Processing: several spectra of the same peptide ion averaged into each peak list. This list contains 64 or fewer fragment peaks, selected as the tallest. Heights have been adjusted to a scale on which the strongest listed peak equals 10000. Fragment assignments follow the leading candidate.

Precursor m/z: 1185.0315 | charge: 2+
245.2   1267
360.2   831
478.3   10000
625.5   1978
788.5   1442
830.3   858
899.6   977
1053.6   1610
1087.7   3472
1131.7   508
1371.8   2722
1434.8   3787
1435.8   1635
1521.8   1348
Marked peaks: 478.3 [y_4], 625.5 [y_5 +M[Oxidation]], 1434.8 [y_13], 1521.8 [y_14 +S], 830.3 [b_7-H2O], 1371.8 [b_13-NH3], 1435.8 [y_13 M+1]
Leading candidate: LLEETDM[Oxidation]SPADVAENLM[Oxidation]PM[Oxidation]SK
Confidence: 0.60
Could also be: something else, probability 0.40

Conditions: Sample: Zea mays. The technique used to fragment the peptides was HCD. Fragment m/z values are accurate only to about 0.5.